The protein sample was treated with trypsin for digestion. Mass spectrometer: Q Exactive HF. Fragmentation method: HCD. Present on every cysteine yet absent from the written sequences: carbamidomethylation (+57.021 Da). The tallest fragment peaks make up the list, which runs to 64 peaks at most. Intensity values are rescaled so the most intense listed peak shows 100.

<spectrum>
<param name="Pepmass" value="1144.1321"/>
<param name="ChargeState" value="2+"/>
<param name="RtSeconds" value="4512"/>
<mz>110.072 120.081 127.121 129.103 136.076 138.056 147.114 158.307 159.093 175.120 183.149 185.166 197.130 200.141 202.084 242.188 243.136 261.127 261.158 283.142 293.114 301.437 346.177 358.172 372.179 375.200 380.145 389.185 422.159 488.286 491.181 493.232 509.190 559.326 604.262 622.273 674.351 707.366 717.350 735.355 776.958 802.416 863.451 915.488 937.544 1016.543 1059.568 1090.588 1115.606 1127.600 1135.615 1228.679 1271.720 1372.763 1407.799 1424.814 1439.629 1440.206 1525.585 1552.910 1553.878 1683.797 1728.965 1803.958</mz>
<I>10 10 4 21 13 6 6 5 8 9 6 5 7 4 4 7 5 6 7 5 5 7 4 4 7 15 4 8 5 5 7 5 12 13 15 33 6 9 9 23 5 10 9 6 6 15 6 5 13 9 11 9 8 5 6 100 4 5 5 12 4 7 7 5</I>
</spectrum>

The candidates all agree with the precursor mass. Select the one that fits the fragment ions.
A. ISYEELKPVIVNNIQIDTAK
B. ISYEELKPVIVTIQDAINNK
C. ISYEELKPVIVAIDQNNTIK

Option B, ISYEELKPVIVTIQDAINNK. In terms of matched b and y ions, the counts are 13 for A, 22 for B and 13 for C.

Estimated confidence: confident
Labelled peaks: y1-H2O = 129.103, immonium Y = 136.076, y1 = 147.114, internal-PV = 197.130, internal-LK = 242.188, internal-EL = 243.136, y2 = 261.158, internal-YE = 293.114, b3-H2O = 346.177, y3-NH3 = 358.172, internal-EEL = 372.179, y3 = 375.200, internal-SYE = 380.145, internal-YEE = 422.159, y4 = 488.286, b4 = 493.232, internal-SYEE = 509.190, y5 = 559.326, b5-H2O = 604.262, b5 = 622.273, y6 = 674.351, a6 = 707.366, b6-H2O = 717.350, b6 = 735.355, y14^2 = 776.958, y7 = 802.416, b7 = 863.451, y8 = 915.488, y9 = 1016.543, b9 = 1059.568, y10 = 1115.606, precursor-NH3^2 = 1135.615, y11 = 1228.679, b11 = 1271.720, b12 = 1372.763, y13-NH3 = 1407.799, y13 = 1424.814, y14 = 1552.910, b15 = 1728.965